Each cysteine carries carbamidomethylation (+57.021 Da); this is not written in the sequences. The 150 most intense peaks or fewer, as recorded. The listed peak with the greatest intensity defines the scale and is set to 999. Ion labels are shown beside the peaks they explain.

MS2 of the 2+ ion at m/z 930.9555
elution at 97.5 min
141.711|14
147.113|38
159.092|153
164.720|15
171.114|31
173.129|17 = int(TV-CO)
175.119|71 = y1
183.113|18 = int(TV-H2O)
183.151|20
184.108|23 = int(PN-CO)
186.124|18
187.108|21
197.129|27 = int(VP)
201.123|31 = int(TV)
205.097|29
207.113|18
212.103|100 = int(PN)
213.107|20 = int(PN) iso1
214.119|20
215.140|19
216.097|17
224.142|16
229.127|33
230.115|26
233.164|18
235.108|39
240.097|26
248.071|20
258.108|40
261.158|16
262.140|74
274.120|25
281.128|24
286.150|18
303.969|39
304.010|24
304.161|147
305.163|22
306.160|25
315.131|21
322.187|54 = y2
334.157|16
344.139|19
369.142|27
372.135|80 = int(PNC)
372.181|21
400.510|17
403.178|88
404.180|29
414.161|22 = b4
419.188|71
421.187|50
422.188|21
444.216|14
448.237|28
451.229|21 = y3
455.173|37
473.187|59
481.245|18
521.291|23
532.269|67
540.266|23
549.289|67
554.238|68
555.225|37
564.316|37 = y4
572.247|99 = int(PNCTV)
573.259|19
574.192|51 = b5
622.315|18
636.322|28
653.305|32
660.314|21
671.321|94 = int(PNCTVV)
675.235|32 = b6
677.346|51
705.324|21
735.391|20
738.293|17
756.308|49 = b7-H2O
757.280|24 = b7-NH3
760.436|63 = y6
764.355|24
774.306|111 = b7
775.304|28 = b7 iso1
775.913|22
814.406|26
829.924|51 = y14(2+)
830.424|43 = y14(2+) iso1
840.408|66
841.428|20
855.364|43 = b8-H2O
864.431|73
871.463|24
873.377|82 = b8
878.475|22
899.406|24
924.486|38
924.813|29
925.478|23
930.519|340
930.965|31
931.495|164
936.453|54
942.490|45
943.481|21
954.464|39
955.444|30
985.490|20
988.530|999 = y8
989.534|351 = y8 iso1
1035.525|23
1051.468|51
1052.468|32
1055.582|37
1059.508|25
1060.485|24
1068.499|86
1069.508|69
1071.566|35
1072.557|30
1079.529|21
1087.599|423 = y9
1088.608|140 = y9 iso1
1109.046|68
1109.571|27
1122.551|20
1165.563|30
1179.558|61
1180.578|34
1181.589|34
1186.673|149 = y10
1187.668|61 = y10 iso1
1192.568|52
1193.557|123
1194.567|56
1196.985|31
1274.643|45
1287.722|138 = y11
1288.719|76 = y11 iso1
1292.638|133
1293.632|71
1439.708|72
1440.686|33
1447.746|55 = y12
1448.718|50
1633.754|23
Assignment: SDPNCTVVPMPVLEFR (prob. 99%)
Mods: only the fixed ones
Mass error: +2.9 ppm
Matched intensity: 44%
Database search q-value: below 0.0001
Protein match: Artiodactyl-specific sub-telomeric protein (LOC508098, B3VNC2)
Residues: 202-217
Protein's organism: Bos taurus
Precursor neutral mass: 1859.896 Da
Order not fixed by the main ion series: S1-D2, P3-N4, P9-M10, P11-V12

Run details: Organism of origin: Bos taurus. Sample conditions: material: hypothalamic arcuate nucleus. The enzyme used for digestion was trypsin. The spectra come from Q Exactive HF, and fragmentation was by HCD.